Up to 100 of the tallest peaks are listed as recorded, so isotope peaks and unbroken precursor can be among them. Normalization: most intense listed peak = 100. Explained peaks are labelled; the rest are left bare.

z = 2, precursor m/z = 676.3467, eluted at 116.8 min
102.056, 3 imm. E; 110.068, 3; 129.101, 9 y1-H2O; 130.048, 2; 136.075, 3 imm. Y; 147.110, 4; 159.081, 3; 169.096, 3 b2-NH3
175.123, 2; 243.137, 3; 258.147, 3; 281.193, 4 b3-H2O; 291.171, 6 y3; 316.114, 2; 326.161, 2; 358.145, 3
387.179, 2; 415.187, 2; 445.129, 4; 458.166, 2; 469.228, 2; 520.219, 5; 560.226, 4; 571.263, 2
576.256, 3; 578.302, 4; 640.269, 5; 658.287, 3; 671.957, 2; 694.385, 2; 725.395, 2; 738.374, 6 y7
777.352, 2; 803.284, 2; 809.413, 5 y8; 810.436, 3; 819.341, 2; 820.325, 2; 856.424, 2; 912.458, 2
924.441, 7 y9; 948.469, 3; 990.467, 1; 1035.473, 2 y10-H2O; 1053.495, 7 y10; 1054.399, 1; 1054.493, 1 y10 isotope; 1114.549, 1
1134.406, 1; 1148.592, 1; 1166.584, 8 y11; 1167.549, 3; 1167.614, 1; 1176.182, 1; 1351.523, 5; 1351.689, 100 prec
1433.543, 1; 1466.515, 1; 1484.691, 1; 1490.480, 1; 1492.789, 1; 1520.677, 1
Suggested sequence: GKLEDAGNYLSGK (99%)
Mods: none | Formula: C58H94N16O21 | Precursor mass error: +0.7 ppm | Intensity explained: 61% | Cleavages seen: 6 of 12 | Stretches of unproven order: G1-K2, G7-L10, S11-K13

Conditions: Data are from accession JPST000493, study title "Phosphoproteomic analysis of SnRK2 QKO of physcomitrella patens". Sample details: organism: Physcomitrella patens. Digested with trypsin. The mass spectrometer was TripleTOF 5600.